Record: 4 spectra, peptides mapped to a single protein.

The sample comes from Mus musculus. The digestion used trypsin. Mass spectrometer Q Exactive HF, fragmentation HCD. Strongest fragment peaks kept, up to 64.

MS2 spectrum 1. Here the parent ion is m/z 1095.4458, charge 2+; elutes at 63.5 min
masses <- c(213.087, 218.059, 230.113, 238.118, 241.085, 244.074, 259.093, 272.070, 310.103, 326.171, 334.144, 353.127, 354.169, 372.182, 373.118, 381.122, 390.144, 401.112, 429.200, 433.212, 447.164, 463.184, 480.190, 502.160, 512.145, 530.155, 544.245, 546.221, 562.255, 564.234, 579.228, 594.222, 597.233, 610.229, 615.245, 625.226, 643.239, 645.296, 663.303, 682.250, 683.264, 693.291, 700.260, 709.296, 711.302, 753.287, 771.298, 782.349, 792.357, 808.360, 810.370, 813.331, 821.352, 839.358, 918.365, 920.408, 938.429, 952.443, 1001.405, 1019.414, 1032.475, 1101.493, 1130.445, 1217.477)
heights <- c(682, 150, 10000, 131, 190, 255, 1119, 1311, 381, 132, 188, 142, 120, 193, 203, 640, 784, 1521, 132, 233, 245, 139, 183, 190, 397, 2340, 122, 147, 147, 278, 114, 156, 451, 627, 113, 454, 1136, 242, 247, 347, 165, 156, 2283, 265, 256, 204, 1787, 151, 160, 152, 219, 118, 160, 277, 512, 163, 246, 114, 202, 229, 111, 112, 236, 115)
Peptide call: (pyro)-QC(cam)EELGAFTESM(ox)VVYGC(cam)PN
Reliability: very strong
Ions assigned: 213.087 y2-NH3; 218.059 int. GC(cam); 230.113 y2; 244.074 a2; 259.093 int. EE; 272.070 b2; 334.144 int. SM(ox)V; 373.118 a3; 381.122 int. YGC(cam); 390.144 y3; 401.112 b3; 429.200 int. EELG; 433.212 int. SM(ox)VV; 447.164 y4; 463.184 int. ESM(ox)V; 480.190 int. VYGC(cam); 502.160 a4; 512.145 b4-H2O; 530.155 b4; 610.229 y5; 615.245 a5; 625.226 b5-H2O; 643.239 b5; 682.250 b6-H2O; 700.260 b6; 709.296 y6; 753.287 b7-H2O; 771.298 b7; 808.360 y7; 918.365 b8; 1001.405 b9-H2O; 1019.414 b9; 1130.445 b10-H2O; 1217.477 b11-H2O

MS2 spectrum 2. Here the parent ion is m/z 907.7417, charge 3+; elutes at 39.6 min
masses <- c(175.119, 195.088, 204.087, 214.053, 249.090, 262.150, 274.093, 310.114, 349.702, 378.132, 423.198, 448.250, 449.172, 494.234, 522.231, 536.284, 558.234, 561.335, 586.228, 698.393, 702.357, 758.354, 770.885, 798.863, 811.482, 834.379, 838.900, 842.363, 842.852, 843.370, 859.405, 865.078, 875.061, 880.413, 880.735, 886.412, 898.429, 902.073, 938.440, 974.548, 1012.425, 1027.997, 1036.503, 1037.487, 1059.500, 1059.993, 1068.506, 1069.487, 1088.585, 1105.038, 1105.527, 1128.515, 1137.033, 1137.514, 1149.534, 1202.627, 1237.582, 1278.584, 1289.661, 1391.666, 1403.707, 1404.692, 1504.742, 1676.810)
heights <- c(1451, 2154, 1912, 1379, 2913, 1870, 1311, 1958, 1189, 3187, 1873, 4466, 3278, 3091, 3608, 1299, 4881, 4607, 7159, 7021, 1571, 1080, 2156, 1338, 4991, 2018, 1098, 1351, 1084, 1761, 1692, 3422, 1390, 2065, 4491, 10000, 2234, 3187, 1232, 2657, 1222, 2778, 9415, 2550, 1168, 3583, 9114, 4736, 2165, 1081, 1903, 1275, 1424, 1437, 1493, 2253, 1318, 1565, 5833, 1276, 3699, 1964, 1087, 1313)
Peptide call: TM(ox)EAHPYSTM(ox)HNSNNYLHLSVSR
Reliability: very strong
Ions assigned: 175.119 y1; 249.090 b2; 262.150 y2; 349.702 y6^2; 378.132 b3; 448.250 y4; 449.172 b4; 522.231 b5-CH4SO; 536.284 y9-NH3^2; 558.234 a5; 561.335 y5; 586.228 b5; 698.393 y6; 702.357 y12^2; 770.885 y13^2; 811.482 y7; 886.412 y15-NH3^2; 902.073 precursor-NH3^3; 938.440 y16^2; 974.548 y8; 1012.425 b17^2; 1036.503 y18-CH4SO^2; 1059.500 y18-H2O^2; 1059.993 y18-NH3^2; 1068.506 y18^2; 1088.585 y9; 1105.038 y19-CH4SO^2; 1128.515 y19-NH3^2; 1137.033 y19^2; 1202.627 y10; 1289.661 y11; 1403.707 y12

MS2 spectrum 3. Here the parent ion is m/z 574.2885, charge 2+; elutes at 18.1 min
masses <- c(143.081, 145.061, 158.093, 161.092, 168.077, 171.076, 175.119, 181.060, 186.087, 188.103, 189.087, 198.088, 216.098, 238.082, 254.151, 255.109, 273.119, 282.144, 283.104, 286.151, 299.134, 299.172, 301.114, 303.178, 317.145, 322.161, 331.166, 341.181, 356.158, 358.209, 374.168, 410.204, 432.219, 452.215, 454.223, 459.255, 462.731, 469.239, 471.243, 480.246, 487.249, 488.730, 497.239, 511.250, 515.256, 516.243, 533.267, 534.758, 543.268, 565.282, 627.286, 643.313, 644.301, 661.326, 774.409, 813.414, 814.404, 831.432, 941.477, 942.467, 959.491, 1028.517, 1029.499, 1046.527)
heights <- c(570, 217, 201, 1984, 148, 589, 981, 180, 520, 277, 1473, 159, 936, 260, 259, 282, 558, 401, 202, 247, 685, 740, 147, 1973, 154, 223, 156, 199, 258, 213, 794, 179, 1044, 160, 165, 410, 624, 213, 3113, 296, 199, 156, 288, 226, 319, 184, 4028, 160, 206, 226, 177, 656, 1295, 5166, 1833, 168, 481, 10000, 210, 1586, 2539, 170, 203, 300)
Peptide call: TSQGLQTEQR
Reliability: very strong
Ions assigned: 158.093 y1-NH3; 161.092 a2; 171.076 b2-H2O; 175.119 y1; 186.087 int. QG; 188.103 int. SQ-CO; 189.087 b2; 198.088 int. SQ-H2O; 216.098 int. SQ; 255.109 int. SQG-H2O; 273.119 int. SQG; 286.151 y2-NH3; 299.134 b3-H2O; 299.172 int. QGL; 303.178 y2; 317.145 b3; 322.161 y5-H2O^2; 331.166 y5^2; 356.158 b4-H2O; 374.168 b4; 432.219 y3; 459.255 a5; 469.239 b5-H2O; 471.243 y8-H2O^2; 480.246 y8^2; 487.249 b5; 515.256 y4-H2O; 516.243 y4-NH3; 533.267 y4; 565.282 precursor-H2O^2; 643.313 y5-H2O; 644.301 y5-NH3; 661.326 y5; 774.409 y6; 813.414 y7-H2O; 814.404 y7-NH3; 831.432 y7; 941.477 y8-H2O; 942.467 y8-NH3; 959.491 y8; 1028.517 y9-H2O; 1029.499 y9-NH3; 1046.527 y9

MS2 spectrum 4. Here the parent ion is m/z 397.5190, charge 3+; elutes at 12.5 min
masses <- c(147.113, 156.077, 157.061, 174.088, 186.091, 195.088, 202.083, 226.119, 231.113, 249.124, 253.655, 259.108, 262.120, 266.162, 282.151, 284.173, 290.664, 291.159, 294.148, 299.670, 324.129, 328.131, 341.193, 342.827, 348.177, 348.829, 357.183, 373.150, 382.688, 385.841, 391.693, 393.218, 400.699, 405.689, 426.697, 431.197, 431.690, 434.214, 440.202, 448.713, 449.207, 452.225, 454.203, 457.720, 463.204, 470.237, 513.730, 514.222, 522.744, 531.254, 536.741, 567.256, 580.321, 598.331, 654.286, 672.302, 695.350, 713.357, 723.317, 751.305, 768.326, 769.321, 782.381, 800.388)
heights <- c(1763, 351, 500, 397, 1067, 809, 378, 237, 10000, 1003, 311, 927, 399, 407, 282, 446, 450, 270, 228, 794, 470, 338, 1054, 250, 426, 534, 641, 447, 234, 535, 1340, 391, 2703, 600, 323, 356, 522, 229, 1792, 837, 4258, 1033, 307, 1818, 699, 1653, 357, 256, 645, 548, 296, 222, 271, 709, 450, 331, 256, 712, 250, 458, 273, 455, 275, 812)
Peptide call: EFNSDKEGHK
Reliability: very strong
Ions assigned: 147.113 y1; 174.088 int. NS-CO; 195.088 int. GH; 202.083 int. NS; 249.124 a2; 259.108 b2-H2O; 262.120 int. FN; 266.162 y2-H2O; 284.173 y2; 290.664 y5-H2O^2; 291.159 y5-NH3^2; 299.670 y5^2; 324.129 int. EGH; 341.193 y3; 348.177 y6-H2O^2; 357.183 y6^2; 373.150 b3-H2O; 391.693 y7-H2O^2; 400.699 y7^2; 448.713 y8-H2O^2; 449.207 y8-NH3^2; 452.225 y4-H2O; 457.720 y8^2; 470.237 y4; 522.744 y9-NH3^2; 531.254 y9^2; 580.321 y5-H2O; 598.331 y5; 695.350 y6-H2O; 713.357 y6; 782.381 y7-H2O; 800.388 y7

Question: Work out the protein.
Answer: Complement C3 (C3, P01027).